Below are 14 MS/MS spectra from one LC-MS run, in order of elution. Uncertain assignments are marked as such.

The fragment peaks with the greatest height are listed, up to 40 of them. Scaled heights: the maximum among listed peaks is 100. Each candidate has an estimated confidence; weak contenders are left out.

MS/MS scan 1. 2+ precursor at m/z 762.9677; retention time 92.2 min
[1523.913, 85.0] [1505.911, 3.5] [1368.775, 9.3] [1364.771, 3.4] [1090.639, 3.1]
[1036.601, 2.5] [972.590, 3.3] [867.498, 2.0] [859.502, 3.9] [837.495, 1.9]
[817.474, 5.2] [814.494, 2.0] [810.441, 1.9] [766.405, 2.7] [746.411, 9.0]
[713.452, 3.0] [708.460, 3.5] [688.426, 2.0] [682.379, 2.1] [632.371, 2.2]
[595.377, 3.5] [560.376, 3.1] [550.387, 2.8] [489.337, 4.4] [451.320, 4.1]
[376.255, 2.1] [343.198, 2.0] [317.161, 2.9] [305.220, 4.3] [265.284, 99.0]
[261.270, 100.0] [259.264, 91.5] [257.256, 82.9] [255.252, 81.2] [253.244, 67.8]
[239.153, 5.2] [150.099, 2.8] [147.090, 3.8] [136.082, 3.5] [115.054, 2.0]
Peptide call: [TMTpro]-AIAQELGSK[TMTpro]
Match confidence: high
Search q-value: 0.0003
Taxon: Cricetulus griseus
Neutral mass: 1523.921 Da
Termini: one end was not made by the enzyme
Labelled peaks: {"b5": 817.474, "b2": 489.337, "y1": 451.320, "y4": 708.460, "y3": 595.377, "b3": 560.376, "y7": 1036.601, "b1": 376.255, "b4": 688.426, "y5": 837.495}

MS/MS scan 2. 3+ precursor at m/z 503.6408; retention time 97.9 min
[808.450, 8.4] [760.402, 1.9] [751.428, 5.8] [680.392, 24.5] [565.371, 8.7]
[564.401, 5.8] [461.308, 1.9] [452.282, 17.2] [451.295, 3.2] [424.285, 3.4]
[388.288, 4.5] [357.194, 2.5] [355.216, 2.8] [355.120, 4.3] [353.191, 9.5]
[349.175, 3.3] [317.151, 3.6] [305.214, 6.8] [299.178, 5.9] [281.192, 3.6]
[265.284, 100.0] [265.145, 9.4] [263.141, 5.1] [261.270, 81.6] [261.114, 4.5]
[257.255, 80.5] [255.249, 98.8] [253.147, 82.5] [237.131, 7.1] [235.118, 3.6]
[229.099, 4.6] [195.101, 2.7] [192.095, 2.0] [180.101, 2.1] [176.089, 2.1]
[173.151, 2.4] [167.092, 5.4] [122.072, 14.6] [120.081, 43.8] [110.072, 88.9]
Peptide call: [TMTpro]-FLDAGHK[TMTpro]L
Match confidence: high
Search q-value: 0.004
Neutral mass: 1507.901 Da
Termini: one end was not made by the enzyme
Labelled peaks: {"Imm-H": 110.072, "Imm-F": 120.081, "b3": 680.392, "b1": 452.282, "b2": 565.371, "b5": 808.450, "whole tag": 305.214, "b4": 751.428, "y2": 564.401, "a1": 424.285}

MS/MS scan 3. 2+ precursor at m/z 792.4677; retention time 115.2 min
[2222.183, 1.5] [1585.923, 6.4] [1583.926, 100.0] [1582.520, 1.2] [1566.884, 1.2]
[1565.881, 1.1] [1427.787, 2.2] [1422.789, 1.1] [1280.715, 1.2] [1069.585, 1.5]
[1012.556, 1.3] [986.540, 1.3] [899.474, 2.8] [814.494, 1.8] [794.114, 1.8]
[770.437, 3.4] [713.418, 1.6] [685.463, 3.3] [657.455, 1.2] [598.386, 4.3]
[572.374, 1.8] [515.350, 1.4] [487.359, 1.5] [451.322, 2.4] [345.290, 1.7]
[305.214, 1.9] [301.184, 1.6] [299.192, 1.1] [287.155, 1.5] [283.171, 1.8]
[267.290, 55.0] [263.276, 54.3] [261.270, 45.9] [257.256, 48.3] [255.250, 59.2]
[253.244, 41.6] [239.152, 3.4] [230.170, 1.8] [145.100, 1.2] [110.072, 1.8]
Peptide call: [TMTpro]-PIGLEGDFK[TMTpro]
Match confidence: high
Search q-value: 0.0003
Taxon: Cricetulus griseus
Neutral mass: 1582.921 Da
Termini: one end was not made by the enzyme
Labelled peaks: {"precursor": 1583.926, "y2": 598.386, "y4": 770.437, "b4": 685.463, "y5": 899.474, "y1": 451.322, "whole tag": 305.214, "b5": 814.494, "b3": 572.374, "y3": 713.418, "a2": 487.359, "y7": 1069.585, "b2": 515.350, "b7": 986.540, "y6": 1012.556}

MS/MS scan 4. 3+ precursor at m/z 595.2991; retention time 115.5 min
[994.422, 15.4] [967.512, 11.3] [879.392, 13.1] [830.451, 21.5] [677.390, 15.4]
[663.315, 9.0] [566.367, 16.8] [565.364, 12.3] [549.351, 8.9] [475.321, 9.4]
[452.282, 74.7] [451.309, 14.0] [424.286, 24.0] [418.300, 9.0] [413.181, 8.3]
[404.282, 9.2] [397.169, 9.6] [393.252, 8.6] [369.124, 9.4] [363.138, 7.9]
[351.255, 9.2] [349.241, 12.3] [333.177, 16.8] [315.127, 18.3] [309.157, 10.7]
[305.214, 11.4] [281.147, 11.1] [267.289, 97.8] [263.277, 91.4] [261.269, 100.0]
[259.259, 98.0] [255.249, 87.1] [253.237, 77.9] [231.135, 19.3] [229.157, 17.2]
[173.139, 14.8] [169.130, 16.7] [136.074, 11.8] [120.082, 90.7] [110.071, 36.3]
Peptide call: [TMTpro]-FPQLDDTS[Dehydrated]FANSR
Match confidence: very low
Close rivals: [TMTpro]-FPQLDDTSFANS[Dehydrated]R, very low
Too few site-determining ions to place the modification firmly.
Neutral mass: 1782.875 Da
Labelled peaks (first sequence): {"Imm-F": 120.082, "b1": 452.282, "a1": 424.286, "y9": 994.422, "b3": 677.390, "y8": 879.392, "whole tag": 305.214, "y6": 663.315}

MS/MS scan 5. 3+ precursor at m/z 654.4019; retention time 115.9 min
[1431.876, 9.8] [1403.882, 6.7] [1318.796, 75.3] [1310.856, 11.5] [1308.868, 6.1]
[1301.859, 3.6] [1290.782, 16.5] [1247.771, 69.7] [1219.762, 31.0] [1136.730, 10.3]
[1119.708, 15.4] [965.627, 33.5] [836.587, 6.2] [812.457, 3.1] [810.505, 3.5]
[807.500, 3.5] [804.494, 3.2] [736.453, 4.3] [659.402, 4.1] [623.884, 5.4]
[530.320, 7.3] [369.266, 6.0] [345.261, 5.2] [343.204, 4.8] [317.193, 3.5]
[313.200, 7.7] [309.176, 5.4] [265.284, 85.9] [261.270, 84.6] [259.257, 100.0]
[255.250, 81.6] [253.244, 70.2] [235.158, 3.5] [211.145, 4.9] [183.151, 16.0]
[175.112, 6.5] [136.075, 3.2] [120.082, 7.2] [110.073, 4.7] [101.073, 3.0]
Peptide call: [TMTpro]-K[TMTpro]VEPGQAIPLTTV
Match confidence: very high
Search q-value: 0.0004
Neutral mass: 1960.184 Da
Termini: one end was not made by the enzyme
Labelled peaks: {"b7": 1318.796, "b6": 1247.771, "b3": 965.627, "a6": 1219.762, "b5": 1119.708, "b8": 1431.876, "y5": 530.320, "a8": 1403.882, "b2": 836.587, "b1^2": 369.266}

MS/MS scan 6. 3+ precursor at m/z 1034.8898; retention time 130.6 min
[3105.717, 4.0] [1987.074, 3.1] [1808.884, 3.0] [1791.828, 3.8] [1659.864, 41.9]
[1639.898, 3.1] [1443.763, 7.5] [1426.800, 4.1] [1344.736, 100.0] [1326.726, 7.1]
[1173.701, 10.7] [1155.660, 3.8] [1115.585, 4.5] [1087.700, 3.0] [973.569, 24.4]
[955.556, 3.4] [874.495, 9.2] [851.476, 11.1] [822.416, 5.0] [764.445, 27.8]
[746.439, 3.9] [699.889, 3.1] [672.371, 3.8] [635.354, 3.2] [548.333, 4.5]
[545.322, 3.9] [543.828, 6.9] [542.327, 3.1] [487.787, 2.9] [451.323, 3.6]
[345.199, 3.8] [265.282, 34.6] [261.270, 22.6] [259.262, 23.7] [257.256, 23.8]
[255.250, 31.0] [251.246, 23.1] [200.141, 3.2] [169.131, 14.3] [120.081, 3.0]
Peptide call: [TMTpro]-ATAPTQVLSNGVPVSNFTYSPESK[TMTpro]
Match confidence: high
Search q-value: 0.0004
Neutral mass: 3101.648 Da
Termini: one end was not made by the enzyme
Labelled peaks: {"b11": 1344.736, "y12": 1659.864, "y4": 764.445, "b7": 973.569, "y5": 851.476, "b9": 1173.701, "b6": 874.495, "b11-H2O": 1326.726, "y7": 1115.585, "b3": 548.333, "b12-NH3": 1426.800, "b5": 746.439, "b9-H2O": 1155.660, "y1": 451.323, "b7-H2O": 955.556, "Imm-F": 120.081}

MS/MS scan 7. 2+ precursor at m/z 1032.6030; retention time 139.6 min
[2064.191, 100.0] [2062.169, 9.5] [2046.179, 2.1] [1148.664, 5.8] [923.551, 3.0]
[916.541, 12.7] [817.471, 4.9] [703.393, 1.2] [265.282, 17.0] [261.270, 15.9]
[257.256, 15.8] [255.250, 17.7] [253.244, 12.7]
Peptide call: [TMTpro]-ADNVIVPGAPDFLK[TMTpro]
Match confidence: low
Neutral mass: 2063.191 Da
Labelled peaks: {"precursor": 2064.191, "b6": 916.541, "y8": 1148.664, "b5": 817.471, "y5": 923.551}

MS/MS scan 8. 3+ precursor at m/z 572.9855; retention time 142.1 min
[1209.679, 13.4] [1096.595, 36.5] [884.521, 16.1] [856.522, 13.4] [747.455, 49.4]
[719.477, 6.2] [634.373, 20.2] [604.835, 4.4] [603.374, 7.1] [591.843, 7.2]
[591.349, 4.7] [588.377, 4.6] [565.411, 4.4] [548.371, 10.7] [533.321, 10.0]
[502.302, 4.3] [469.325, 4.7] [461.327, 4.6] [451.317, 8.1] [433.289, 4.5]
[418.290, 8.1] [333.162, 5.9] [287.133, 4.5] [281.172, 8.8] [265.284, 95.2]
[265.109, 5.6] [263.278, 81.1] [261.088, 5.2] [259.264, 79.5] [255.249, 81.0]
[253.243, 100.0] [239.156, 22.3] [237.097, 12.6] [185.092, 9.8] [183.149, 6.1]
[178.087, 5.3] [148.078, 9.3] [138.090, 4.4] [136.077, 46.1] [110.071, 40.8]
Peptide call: [TMTpro]-LDTLHPDLIYNV
Match confidence: very high
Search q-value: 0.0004
Taxon: Cricetulus griseus
Neutral mass: 1715.935 Da
Termini: one end was not made by the enzyme
Labelled peaks: {"b4": 747.455, "Imm-Y": 136.077, "Imm-H": 110.071, "b7": 1096.595, "b3": 634.373, "b5": 884.521, "a5": 856.522, "b8": 1209.679, "b2": 533.321}

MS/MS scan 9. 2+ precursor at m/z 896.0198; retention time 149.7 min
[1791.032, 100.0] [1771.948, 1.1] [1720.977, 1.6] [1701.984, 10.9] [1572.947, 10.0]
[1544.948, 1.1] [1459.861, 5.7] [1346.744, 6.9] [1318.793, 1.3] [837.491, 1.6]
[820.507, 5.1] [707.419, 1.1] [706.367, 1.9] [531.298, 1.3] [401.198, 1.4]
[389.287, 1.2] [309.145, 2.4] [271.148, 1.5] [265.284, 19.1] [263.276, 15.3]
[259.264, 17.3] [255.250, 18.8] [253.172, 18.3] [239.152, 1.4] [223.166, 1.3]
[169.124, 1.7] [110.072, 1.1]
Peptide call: [TMTpro]-GIIRPGTAFELLEA
Match confidence: low
Neutral mass: 1790.025 Da
Labelled peaks: {"precursor": 1791.032, "b13": 1701.984, "b12": 1572.947, "b11": 1459.861, "a12": 1544.948}

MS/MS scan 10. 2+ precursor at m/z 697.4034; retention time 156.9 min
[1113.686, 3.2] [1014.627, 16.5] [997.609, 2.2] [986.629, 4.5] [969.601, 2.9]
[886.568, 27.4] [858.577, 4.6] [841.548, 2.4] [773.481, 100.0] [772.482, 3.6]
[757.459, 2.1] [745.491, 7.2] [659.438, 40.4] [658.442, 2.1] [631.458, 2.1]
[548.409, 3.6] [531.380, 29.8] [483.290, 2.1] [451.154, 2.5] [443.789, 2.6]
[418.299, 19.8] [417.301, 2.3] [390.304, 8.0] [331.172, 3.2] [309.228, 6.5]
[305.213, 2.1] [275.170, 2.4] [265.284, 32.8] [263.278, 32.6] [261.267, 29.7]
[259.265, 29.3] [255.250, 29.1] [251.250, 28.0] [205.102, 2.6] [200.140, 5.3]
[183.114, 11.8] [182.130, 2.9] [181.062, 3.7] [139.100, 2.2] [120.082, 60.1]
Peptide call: [TMTpro]-ILQNIQVFD
Match confidence: very high
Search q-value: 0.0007
Taxon: Cricetulus griseus
Neutral mass: 1392.792 Da
Termini: one end was not made by the enzyme
Labelled peaks: {"b4": 773.481, "Imm-F": 120.082, "b3": 659.438, "b2": 531.380, "b5": 886.568, "b1": 418.299, "b6": 1014.627, "a1": 390.304, "a4": 745.491, "a6": 986.629, "b7": 1113.686, "b6-NH3": 997.609, "whole tag": 305.213, "a3": 631.458}

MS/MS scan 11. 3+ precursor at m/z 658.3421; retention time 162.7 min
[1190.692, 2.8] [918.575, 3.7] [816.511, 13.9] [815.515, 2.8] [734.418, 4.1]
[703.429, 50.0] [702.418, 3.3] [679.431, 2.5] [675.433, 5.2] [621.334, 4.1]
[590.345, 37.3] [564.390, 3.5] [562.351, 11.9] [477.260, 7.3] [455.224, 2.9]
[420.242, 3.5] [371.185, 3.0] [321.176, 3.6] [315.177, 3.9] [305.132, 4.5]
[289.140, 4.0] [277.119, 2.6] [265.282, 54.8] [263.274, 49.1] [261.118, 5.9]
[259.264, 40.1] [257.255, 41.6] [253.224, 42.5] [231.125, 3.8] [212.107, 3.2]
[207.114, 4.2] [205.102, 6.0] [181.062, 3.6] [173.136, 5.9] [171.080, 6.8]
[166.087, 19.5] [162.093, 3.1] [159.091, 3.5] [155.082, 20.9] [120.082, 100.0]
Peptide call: [TMTpro]-DGLILTSQGPGTSFEF
Match confidence: high
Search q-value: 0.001
Taxon: Cricetulus griseus
Neutral mass: 1972.004 Da
Termini: one end was not made by the enzyme
Labelled peaks: {"Imm-F": 120.082, "b4": 703.429, "b3": 590.345, "internal-GP": 155.082, "y1": 166.087, "b5": 816.511, "a3": 562.351, "b2": 477.260, "a4": 675.433, "b1": 420.242, "y2-H2O": 277.119}

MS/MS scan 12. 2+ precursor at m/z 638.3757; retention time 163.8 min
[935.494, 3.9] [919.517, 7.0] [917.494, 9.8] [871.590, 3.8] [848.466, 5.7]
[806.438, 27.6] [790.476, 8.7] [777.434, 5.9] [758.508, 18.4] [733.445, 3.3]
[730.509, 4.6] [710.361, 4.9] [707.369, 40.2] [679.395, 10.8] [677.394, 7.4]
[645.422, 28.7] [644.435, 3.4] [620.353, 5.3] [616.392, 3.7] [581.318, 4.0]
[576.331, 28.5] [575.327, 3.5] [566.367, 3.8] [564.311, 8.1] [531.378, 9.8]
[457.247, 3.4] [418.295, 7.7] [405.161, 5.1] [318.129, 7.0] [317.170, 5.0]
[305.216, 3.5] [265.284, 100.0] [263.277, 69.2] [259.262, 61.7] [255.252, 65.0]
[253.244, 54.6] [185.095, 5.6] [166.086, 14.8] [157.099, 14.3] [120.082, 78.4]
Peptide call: [TMTpro]-ILNLLSPSD
Match confidence: moderate
Neutral mass: 1274.737 Da
Labelled peaks: {"b3": 645.422, "b4": 758.508, "b2": 531.378, "b1": 418.295, "y3": 318.129, "y4": 405.161, "a4": 730.509, "b5": 871.590}

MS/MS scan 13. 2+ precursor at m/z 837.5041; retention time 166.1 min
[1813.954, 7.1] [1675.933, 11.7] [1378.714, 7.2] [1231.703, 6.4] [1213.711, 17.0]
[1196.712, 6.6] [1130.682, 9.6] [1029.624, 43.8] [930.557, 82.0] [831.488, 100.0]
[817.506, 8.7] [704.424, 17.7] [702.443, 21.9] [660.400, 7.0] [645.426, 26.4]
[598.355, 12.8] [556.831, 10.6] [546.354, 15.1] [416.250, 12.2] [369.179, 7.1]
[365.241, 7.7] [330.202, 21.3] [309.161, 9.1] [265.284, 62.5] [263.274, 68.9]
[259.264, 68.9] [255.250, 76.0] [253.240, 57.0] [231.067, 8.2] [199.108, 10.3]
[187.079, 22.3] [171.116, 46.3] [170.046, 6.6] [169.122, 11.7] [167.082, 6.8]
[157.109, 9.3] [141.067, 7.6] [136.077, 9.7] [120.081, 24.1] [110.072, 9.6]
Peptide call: [TMTpro]-LQVGEVVTTIPTI
Match confidence: very high
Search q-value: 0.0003
Taxon: Cricetulus griseus
Neutral mass: 1672.994 Da
Termini: one end was not made by the enzyme
Labelled peaks: {"b5": 831.488, "b6": 930.557, "b7": 1029.624, "b3": 645.426, "b4": 702.443, "y3": 330.202, "b9-H2O": 1213.711, "b2": 546.354, "b8": 1130.682, "b9": 1231.703}

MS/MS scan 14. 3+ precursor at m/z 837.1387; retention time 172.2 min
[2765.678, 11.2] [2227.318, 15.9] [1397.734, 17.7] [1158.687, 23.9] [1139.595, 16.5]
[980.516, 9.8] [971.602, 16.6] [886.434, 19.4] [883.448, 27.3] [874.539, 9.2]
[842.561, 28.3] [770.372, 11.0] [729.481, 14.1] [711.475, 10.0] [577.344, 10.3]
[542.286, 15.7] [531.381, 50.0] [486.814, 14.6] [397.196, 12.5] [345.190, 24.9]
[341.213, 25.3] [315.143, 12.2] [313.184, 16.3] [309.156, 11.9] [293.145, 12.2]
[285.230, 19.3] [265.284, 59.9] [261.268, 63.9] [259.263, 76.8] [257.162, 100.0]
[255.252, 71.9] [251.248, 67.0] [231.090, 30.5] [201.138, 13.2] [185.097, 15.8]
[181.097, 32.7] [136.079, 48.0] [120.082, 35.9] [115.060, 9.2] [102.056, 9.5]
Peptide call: [TMTpro]-IIPTLEEGLQLPSPTATSQLP
Match confidence: low
Neutral mass: 2508.394 Da
Labelled peaks: {"b2": 531.381, "b5": 842.561, "y9-H2O": 883.448, "b6": 971.602, "b4": 729.481, "b4-H2O": 711.475, "y10-H2O": 980.516, "Imm-E": 102.056}

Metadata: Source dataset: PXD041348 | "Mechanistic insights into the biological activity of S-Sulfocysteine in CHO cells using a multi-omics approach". This sample is of Cricetulus griseus origin. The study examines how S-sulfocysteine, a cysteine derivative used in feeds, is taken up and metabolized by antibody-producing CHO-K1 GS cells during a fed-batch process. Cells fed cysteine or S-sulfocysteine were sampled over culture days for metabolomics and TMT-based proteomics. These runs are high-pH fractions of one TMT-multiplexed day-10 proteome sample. Experimental condition: run type: fraction series; strain: CHO-K1 GS; material: cells; extract: tryptic peptides, high pH reversed-phase fraction; fraction: fraction 3. The protease used was trypsin. Acquisition instrument: timsTOF Pro.